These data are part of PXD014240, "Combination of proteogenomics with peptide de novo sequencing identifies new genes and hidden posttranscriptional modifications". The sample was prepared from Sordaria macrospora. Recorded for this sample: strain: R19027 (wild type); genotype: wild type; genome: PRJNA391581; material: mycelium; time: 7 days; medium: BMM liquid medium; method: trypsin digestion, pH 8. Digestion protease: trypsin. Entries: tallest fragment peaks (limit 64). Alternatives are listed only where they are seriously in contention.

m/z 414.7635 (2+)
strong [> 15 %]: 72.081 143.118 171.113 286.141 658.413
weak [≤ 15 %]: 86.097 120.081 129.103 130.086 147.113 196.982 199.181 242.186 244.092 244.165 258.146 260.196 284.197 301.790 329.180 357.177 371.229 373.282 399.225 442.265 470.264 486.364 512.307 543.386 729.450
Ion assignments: 147.11 = y1+ +K, 260.20 = y2+ +I, 373.28 = y3+ +I, 486.36 = y4+ +L, 543.39 = y5+ +G, 658.41 = y6+ +D, 729.45 = y7+ +A, 171.11 = b2+ +VA, 286.14 = b3+ +D, 129.10 = y1-H2O+, 130.09 = y1-NH3+, 242.19 = y2-H2O+, 143.12 = a2+, 258.15 = a3+, 244.09 = int(ADG), 284.20 = int(GLI), 357.18 = int(ADGL), 399.23 = int(DGLI), 72.08 = imm(V), 86.10 = imm(L/I)
Likeliest peptide: VADGLIIK - very high
PTMs: none; Chemical formula: C38H69N9O11; Theoretical neutral mass: 827.5117 Da; Bonds covered: 7 of 7; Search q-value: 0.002; Organism: Sordaria macrospora; Measured neutral mass: 827.512 Da; Peptide ends: one end was not made by the enzyme; Stretches of unproven order: none